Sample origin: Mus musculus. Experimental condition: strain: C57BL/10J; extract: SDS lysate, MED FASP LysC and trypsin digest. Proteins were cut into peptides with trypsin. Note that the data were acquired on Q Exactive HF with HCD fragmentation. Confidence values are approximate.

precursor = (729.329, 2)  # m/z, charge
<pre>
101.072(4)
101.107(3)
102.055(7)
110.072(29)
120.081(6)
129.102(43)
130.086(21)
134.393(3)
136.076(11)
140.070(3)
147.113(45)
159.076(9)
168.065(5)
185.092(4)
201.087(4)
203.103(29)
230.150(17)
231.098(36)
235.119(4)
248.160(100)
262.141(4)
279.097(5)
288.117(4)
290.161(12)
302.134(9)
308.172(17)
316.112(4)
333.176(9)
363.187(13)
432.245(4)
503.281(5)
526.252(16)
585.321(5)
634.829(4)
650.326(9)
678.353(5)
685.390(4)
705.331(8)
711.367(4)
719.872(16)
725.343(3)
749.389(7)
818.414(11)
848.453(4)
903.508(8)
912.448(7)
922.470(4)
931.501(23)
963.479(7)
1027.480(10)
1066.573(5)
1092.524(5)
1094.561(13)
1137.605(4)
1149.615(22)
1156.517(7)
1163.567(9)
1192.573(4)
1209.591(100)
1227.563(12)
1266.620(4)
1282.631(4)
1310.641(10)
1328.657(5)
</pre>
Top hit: TEAEDYVM(+15.99)AVADK, high
Modifications: oxidation on M8
Formula: C61H96N14O25S
Calculated monoisotopic mass: 1456.6392 Da
Intensity explained: 36%
Cleavages seen: 11 of 12
Taxon: Mus musculus
Measured neutral mass: 1456.643 Da
Order not fixed by the main ion series: T1-E2
Peaks accounted for: 101.107 -> immonium K | 102.055 -> immonium E | 129.102 -> y1-18 | 130.086 -> y1-17 | 136.076 -> immonium Y | 147.113 -> y1 | 203.103 -> a2 | 231.098 -> b2 | 262.141 -> y2 | 302.134 -> b3 | 316.112 -> internal AED | 333.176 -> y3 | 432.245 -> y4 | 503.281 -> y5 | 650.326 -> y6 | 685.390 -> y7-64 | 749.389 -> y7 | 848.453 -> y8-64 | 912.448 -> y8 | 963.479 -> y9-64 | 1027.480 -> y9 | 1092.524 -> y10-64 | 1156.517 -> y10 | 1227.563 -> y11